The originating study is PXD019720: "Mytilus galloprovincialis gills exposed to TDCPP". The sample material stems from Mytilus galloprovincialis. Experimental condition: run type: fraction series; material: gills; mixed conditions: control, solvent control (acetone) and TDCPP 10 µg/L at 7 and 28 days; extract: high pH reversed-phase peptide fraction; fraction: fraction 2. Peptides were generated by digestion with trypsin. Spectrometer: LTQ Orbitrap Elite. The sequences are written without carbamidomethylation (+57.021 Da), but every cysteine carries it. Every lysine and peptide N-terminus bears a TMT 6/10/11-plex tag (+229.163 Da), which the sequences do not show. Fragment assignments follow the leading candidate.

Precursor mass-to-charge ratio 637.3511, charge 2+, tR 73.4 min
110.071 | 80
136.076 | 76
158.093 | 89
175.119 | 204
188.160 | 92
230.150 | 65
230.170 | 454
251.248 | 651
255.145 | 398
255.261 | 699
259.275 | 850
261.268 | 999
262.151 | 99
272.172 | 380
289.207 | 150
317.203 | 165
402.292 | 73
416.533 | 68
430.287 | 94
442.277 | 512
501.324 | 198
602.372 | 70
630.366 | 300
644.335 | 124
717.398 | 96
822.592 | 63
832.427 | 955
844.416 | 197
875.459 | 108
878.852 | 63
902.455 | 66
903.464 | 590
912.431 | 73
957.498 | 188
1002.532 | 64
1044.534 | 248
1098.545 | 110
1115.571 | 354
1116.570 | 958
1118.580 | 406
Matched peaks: 175.119 = y1, 272.172 = y2, 442.277 = y4, 644.335 = y6, 844.416 = y8, 957.498 = y9, 317.203 = b1, 430.287 = b2, 501.324 = b3, 630.366 = b4, 717.398 = b5, 832.427 = b6, 903.464 = b7, 1002.532 = b8, 158.093 = y1-NH3, 255.145 = y2-NH3, 289.207 = a1, 402.292 = a2, 602.372 = a4, 230.170 = tag ion
Proposed peptide: SIAESDAVPR
Match confidence: near certain, 99%
Modifications: only the fixed ones | Chemical formula: C51[13C]4H93N14[15N]O19 | Mass error: -0.0 ppm | Bond coverage: 9 of 9 | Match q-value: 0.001 | Protein match: Calponin-homology (CH) domain-containing protein (MGAL_10B066555, A0A8B6CJY6) | Position in protein: 228-237 | Organism: Mytilus galloprovincialis